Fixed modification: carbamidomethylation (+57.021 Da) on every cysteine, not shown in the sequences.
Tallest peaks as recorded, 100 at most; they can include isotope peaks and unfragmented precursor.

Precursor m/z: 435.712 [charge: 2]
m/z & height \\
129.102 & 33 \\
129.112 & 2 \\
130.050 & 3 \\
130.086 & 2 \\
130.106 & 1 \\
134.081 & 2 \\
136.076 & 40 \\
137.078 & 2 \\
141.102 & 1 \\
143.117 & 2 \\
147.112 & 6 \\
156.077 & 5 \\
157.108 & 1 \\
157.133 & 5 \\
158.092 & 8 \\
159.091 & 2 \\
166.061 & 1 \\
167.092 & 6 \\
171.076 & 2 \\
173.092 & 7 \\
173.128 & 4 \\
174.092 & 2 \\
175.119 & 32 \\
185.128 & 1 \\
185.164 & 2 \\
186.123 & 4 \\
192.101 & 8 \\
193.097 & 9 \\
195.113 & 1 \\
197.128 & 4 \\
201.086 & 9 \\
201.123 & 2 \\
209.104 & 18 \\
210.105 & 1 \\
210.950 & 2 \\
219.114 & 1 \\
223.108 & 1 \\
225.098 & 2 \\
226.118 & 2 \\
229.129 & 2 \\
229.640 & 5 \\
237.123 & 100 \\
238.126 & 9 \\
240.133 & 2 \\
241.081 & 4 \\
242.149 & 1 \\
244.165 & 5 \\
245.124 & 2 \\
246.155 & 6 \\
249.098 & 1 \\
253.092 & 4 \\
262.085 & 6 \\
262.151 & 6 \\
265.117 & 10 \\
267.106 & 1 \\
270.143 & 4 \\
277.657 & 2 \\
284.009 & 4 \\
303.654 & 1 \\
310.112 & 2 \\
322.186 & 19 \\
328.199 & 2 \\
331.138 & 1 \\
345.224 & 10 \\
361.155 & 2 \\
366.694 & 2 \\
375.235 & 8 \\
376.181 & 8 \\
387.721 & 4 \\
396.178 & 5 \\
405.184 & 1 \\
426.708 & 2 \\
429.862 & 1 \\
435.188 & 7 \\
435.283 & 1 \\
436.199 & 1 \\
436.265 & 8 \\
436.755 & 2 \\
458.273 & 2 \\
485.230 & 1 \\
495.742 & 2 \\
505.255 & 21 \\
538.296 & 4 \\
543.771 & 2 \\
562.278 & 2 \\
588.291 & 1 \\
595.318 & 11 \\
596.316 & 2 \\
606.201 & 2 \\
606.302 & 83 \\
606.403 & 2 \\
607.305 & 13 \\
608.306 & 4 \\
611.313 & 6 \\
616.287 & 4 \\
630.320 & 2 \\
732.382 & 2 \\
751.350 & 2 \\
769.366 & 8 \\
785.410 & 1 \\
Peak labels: 175.119 = y1 +R; 246.155 = y2 +A; 345.224 = y3 +V; 505.255 = y4 +C; 606.302 = y5 +T; 303.654 = y5^2; 769.366 = y6 +Y; 265.117 = b2 +TY; 157.108 = y1-H2O; 158.092 = y1-NH3; 229.129 = y2-NH3; 328.199 = y3-NH3; 588.291 = y5-H2O; 751.350 = y6-H2O; 376.181 = y6-H2O^2; 237.123 = a2; 426.708 = precursor-H2O^2; 262.085 = int. TC; 361.155 = int. TCV; 129.112 = R immonium; 136.076 = Y immonium; 137.078 = Y immonium iso1; 238.126 = a2 iso1; 607.305 = y5 iso1; 608.306 = y5 iso2
Matches:
1. TYTCVAR | very high, 99%
Molecular formula: C36H59N11O12S
Monoisotopic mass: 869.4065 Da
Share of listed intensity explained: 55%
Cleavages seen: 6 of 6
Protein: Neuronal cell adhesion molecule (NRCAM, Q92823)
Specificity: one end was not made by the enzyme
Residues the ladder does not order: none

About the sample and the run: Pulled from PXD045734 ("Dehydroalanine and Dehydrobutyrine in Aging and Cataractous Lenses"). Material from Homo sapiens was analysed. Conditions of this sample: material: lens fiber cells; extract: urea-insoluble fraction; lens region: cortex. Peptides were produced with trypsin as the protease. Instrument and fragmentation method: Q Exactive, HCD.